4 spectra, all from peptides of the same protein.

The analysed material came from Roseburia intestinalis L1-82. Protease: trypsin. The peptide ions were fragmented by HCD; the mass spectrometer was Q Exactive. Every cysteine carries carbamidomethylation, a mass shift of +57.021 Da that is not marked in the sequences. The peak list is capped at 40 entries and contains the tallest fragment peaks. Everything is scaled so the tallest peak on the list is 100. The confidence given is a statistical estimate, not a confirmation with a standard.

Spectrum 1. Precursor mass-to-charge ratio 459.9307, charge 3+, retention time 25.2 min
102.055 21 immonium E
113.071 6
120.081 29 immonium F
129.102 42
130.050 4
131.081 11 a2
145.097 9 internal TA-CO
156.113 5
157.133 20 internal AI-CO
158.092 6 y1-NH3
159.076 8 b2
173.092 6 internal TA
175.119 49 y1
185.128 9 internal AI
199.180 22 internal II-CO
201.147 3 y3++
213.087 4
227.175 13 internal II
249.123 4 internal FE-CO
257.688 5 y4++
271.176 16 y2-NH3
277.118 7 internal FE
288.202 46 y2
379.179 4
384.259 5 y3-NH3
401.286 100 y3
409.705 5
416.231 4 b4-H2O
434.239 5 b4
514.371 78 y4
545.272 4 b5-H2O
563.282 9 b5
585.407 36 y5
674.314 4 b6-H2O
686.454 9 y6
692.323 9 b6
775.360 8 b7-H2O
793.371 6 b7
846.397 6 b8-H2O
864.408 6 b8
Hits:
1) GTKFEETAIIIR	99%

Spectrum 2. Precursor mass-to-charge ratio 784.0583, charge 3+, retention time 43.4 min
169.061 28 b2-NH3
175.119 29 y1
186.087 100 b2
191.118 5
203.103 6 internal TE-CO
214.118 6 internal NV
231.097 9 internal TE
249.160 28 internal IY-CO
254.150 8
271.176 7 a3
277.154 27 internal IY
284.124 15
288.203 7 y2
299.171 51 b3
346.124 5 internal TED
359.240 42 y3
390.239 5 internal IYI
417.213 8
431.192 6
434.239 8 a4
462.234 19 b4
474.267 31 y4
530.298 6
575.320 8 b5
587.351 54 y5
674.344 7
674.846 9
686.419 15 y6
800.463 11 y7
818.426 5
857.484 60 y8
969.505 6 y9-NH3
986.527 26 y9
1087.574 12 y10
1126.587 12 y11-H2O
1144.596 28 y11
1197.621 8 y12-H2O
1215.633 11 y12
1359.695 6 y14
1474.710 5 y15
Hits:
1) GQIYIATEDGSAGTEGNVLDAIR	99%

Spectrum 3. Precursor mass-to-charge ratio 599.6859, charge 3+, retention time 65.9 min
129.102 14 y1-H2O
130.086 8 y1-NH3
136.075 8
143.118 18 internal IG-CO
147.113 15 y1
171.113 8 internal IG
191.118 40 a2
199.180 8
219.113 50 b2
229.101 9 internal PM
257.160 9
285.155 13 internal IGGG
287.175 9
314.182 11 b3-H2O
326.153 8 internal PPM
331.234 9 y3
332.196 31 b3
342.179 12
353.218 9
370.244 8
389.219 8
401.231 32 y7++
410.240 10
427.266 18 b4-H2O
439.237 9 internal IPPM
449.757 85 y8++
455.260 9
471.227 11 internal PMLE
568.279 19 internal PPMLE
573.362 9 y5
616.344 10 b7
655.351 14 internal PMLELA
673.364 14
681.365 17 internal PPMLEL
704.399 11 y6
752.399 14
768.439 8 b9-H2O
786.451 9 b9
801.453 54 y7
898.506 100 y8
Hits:
1) AFLIGGGIGIPPMLELAK	98%

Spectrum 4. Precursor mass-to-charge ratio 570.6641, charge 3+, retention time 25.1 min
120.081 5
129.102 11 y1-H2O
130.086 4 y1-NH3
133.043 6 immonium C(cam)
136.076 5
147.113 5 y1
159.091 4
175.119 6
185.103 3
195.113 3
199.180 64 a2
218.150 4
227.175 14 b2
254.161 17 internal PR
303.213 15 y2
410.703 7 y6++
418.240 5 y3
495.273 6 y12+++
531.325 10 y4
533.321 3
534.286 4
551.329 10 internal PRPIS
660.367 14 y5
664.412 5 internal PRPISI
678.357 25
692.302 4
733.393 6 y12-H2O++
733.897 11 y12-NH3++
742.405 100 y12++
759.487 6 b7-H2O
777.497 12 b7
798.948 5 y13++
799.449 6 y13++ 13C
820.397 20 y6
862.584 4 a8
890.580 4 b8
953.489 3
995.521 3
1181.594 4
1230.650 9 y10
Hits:
1) LLPRPISICEIDRK	98%

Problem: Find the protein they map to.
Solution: Dihydroorotate dehydrogenase B (NAD(+)), electron transfer subunit (pyrK, C7G706).

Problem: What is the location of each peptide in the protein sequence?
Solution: GTKFEETAIIIR (5-16), LLPRPISICEIDRK (54-67), AFLIGGGIGIPPMLELAK (111-128), GQIYIATEDGSAGTEGNVLDAIR (154-176).

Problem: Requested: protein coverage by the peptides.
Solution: The protein has 258 residues and they cover 67 of them (26%).